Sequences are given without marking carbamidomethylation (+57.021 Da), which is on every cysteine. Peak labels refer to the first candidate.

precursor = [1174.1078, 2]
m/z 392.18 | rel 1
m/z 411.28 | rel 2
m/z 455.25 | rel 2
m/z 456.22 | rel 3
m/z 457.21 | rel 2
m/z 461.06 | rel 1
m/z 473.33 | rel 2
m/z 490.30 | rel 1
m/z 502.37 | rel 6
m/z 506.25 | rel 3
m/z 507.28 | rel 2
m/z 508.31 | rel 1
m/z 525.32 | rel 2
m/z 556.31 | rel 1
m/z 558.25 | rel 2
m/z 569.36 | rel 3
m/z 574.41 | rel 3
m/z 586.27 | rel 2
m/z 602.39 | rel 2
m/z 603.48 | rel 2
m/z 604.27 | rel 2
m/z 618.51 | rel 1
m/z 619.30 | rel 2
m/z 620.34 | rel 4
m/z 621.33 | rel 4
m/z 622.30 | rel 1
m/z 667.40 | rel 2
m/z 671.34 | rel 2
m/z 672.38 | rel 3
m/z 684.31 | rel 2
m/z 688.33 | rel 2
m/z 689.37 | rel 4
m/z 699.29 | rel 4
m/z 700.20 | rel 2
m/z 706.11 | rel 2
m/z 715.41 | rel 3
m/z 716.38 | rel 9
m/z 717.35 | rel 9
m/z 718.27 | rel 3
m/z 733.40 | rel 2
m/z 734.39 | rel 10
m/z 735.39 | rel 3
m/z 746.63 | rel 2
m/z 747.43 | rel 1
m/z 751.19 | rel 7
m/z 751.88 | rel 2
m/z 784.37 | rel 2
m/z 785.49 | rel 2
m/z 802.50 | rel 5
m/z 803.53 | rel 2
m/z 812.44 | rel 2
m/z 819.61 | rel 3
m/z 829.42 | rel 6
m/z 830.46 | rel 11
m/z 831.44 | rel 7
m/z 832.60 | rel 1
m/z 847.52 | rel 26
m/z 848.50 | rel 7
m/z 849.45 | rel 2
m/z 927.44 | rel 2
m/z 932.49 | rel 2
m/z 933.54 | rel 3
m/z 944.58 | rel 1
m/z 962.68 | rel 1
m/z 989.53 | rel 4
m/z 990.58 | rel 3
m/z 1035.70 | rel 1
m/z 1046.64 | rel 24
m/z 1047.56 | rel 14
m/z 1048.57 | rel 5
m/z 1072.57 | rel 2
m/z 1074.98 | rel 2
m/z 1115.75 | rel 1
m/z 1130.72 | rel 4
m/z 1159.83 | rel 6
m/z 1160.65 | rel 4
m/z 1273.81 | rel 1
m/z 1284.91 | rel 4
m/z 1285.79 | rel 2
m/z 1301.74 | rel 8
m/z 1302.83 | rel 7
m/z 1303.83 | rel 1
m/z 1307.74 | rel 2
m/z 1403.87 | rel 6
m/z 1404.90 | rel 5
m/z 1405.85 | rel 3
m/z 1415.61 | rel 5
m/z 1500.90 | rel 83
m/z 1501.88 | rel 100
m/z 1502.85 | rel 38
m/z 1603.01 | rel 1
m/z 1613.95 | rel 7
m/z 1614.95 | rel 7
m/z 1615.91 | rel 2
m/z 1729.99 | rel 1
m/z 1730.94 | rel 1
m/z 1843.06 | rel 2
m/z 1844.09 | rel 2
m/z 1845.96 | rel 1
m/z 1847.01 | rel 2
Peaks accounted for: 502.37 is y4 | 602.39 is b5-NH3 | 716.38 is b6-H2O | 717.35 is b6-NH3 | 718.27 is b6-NH3 iso1 | 734.39 is b6 | 735.39 is b6 iso1 | 751.19 is y14++ | 819.61 is a7 | 829.42 is b7-H2O | 830.46 is b7-NH3 | 831.44 is b7-NH3 iso1 | 847.52 is b7 | 848.50 is b7 iso1 | 989.53 is y9 | 990.58 is y9 iso1 | 1046.64 is y10 | 1047.56 is y10 iso1 | 1159.83 is y11 | 1301.74 is b11 | 1302.83 is b11 iso1 | 1403.87 is y13 | 1404.90 is y13 iso1 | 1500.90 is y14 | 1613.95 is y15 | 1614.95 is y15 iso1 | 1845.96 is b17 | 1847.01 is b17 iso1
Best match: YDLLNDLPPFLGGGEMIEVVR, secure
Monoisotopic mass: 2346.1930 Da; Mass error: +3.4 ppm; Matched intensity: 50%; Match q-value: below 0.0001; Observed mass: 2346.201 Da; Stretches of unproven order: Y1-D6, P9-F10, G13-I17, E18-R21

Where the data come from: Species of origin: Cutibacterium granulosum DSM 20700. The enzyme used for digestion was trypsin. The mass spectrometer used was Orbitrap Fusion Lumos, with CID as the fragmentation method. Fragment tolerance: 0.5 m/z.